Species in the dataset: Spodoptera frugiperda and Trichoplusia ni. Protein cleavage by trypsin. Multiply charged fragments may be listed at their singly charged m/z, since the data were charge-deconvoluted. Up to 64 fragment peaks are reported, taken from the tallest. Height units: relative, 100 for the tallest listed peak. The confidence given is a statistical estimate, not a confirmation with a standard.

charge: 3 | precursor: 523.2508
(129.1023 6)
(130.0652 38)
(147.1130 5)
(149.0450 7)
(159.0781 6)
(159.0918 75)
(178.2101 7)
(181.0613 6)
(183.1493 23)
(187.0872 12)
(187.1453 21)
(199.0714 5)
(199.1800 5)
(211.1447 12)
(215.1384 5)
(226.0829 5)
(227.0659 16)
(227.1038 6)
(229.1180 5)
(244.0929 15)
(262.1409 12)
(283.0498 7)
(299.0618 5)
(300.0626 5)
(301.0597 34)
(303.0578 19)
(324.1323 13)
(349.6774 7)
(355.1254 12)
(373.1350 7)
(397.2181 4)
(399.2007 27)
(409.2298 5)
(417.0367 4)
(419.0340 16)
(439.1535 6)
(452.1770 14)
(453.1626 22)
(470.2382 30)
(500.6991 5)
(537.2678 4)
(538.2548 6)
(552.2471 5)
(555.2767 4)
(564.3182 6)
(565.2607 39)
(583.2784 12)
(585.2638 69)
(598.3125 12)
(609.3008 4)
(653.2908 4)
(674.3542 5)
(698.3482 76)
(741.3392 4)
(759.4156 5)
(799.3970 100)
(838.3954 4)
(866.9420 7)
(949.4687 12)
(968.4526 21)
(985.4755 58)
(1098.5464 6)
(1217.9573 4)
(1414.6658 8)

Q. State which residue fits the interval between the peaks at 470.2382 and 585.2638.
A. Delta = 115.0256; match: aspartate (D) (residue mass 115.0269).

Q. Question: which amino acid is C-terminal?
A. That is lysine (K).

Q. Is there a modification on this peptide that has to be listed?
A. No, nothing to report.

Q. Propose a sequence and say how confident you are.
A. QDEPLWTLDAHDK (prob. 99%)

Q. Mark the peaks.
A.
mz,ion
129.10,y1-H2O
147.11,y1
159.09,immonium W
183.15,internal PL-CO
187.15,internal TL-CO
211.14,internal PL
215.14,internal TL
226.08,b2-H2O
227.07,b2-NH3
227.10,internal EP
229.12,internal LD
244.09,b2
262.14,y2
324.13,internal DAH
349.68,y6++
355.13,b3-H2O
373.14,b3
399.20,y3
452.18,b4-H2O
453.16,b4-NH3
470.24,y4
555.28,a5
565.26,b5-H2O
583.28,b5
585.26,y5
598.31,y10++
698.35,y6
799.40,y7
968.45,y8-NH3
985.48,y8
1098.55,y9

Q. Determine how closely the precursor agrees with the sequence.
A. Theoretical m/z 523.2511; mass error -0.6 ppm.

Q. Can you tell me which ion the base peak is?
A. The ion y7 accounts for m/z 799.3970: the last 7 residues (TLDAHDK), charge 1+.

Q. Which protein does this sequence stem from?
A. Periodic tryptophan protein 1 homolog (LOC113492936, A0A7E5VDU5, Trichoplusia ni), residues 347 to 359.